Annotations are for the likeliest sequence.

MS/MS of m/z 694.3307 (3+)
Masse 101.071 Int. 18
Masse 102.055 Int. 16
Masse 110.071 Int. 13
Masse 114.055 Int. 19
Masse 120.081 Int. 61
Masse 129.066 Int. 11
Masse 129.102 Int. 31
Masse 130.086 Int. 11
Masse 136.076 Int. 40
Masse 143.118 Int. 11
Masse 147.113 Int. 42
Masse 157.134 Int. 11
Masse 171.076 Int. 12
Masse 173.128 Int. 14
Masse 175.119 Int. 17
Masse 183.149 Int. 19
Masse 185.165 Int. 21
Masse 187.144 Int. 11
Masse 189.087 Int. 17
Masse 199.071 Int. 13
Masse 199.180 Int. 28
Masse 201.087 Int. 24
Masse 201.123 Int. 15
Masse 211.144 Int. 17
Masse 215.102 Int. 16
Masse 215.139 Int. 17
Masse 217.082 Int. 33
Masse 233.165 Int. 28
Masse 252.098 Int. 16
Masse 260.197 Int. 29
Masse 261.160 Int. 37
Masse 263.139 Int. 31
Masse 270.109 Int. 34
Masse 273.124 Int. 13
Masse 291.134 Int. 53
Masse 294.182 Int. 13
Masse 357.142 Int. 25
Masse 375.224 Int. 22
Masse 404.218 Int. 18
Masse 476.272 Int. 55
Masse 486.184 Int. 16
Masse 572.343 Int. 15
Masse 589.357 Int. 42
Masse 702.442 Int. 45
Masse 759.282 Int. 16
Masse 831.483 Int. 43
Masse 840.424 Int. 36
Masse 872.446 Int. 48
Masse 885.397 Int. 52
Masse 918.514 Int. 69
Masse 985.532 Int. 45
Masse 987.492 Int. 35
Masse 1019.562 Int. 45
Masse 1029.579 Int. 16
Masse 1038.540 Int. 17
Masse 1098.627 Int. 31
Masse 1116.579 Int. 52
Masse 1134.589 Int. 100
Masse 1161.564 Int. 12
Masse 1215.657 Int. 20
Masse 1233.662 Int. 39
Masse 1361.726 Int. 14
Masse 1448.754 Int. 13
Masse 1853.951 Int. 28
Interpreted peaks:
- y1, 147.113
- y2, 260.197
- y3, 375.224
- y4, 476.272
- y5, 589.357
- y6, 702.442
- y7, 831.483
- y8, 918.514
- y9, 1019.562
- y10, 1134.589
- y11, 1233.662
- y13, 1361.726
- y14, 1448.754
- b1, 114.055
- b2, 201.087
- y1-H2O, 129.102
- y1-NH3, 130.086
- y10-H2O, 1116.579
- y11-H2O, 1215.657
- b3-H2O, 270.109
- b4-H2O, 357.142
- b5-H2O, 486.184
- b8-H2O, 759.282
- int. GA-CO, 101.071
- int. GA, 129.066
- int. TS-H2O, 171.076
- int. LT-CO, 187.144
- int. TS, 189.087
- int. SE-H2O, 199.071
- int. VD, 215.102
- int. LT, 215.139
- int. SE, 217.082
- E immonium, 102.055
Match: [+42.0106]-ASSSEESGAVDTSELLTDLK
Conf.: moderate
Could also be: none

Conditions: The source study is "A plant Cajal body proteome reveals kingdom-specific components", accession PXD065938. Sample origin: Nicotiana benthamiana. Experimental condition: material: leaf nuclear fractions and isolated Cajal bodies; extract: fluorescence-activated sorted nuclei and particles, crosslink reversed; method: label-free, Orbitrap Exploris 480, top20 HCD; pooled peak list. Protein digestion was performed with trypsin. These are deconvoluted peaks, so an ion of higher charge, the precursor included, can appear at its 1+ m/z.